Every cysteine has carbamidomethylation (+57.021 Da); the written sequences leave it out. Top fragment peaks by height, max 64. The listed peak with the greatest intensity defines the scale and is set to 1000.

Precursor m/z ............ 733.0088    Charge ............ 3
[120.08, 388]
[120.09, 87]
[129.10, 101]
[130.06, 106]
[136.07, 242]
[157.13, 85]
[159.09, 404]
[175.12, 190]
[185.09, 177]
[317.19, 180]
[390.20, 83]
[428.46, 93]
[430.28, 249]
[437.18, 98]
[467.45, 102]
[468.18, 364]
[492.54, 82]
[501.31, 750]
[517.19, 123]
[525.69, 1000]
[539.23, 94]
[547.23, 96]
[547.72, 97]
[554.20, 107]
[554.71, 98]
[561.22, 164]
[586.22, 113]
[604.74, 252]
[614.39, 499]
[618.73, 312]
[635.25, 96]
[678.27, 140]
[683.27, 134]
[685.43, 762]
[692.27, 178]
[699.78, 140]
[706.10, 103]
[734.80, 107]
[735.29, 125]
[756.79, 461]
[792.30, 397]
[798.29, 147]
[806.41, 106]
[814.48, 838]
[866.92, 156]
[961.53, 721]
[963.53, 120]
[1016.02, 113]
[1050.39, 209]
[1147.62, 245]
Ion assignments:
120.08 → F immonium
159.09 → W immonium
175.12 → y1
185.09 → a2
317.19 → y3
430.28 → y4
468.18 → b8^2
501.31 → y5
525.69 → b9^2
614.39 → y6
618.73 → b10^2
683.27 → b6
685.43 → y7
692.27 → b11^2
756.79 → b12^2
792.30 → b13^2
798.29 → b7
814.48 → y8
866.92 → y15^2
961.53 → y9
1050.39 → b9
1147.62 → y10
Suggested sequence: DPDHAFDHDWFEAIALAAR (0.99)
Modifications: none
Intensity explained: 73%
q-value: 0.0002
Precursor neutral mass: 2196.005 Da

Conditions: Proteins were cut into peptides with trypsin. MS instrument: Orbitrap Exploris 480 | fragmentation: HCD.